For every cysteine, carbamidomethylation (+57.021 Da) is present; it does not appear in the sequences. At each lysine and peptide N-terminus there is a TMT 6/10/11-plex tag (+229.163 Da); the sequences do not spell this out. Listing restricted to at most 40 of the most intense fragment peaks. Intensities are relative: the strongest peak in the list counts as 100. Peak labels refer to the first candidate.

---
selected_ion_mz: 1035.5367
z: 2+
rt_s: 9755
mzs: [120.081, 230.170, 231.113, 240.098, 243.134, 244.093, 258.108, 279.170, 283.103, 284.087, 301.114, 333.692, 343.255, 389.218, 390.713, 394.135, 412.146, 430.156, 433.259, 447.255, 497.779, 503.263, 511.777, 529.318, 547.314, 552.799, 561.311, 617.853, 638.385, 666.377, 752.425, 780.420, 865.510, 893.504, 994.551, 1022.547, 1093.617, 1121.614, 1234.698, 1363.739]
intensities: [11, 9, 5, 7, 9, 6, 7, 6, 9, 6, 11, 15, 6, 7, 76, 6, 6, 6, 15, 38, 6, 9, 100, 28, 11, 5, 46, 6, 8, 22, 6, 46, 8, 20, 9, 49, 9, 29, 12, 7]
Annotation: b7 at 1022.547; b8++ at 561.311; b5 at 780.420; b8 at 1121.614; b3 at 529.318; b4 at 666.377; b6 at 893.504; b9 at 1234.698; imm F at 120.081; int EGN at 301.114; int EGN-H2O at 283.103; cleaved tag at 230.170; a7 at 994.551; int IE at 243.134; a8 at 1093.617; a4 at 638.385; a6 at 865.510; int EQ-H2O at 240.098; int EQ at 258.108; b10 at 1363.739; y3-H2O at 389.218; y2 at 279.170; b9++ at 617.853; a5 at 752.425; int NE at 244.093; b1 at 343.255; int EGNE at 430.156; b8-NH3++ at 552.799
Ranked matches: {"LGEHNIEVLEGNEQFI": "99%"}
Molecular formula: C89[13C]4H145N22[15N]O30 | Monoisotopic mass: 2069.0632 Da | Share of listed intensity explained: 58% | Bonds covered: 10 of 15 | Observed mass: 2069.059 Da | Termini: one end was not made by the enzyme

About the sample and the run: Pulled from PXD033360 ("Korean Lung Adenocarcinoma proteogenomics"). Species of origin: Homo sapiens. Sample conditions: material: lung tissue; clinical group: never-smoker lung adenocarcinoma without EGFR or ALK alteration; extract: tryptic peptides, high-pH reversed-phase fraction, global proteome; fraction: 20. Proteins were digested with trypsin. Fragmentation was carried out by HCD, with Q Exactive as the instrument.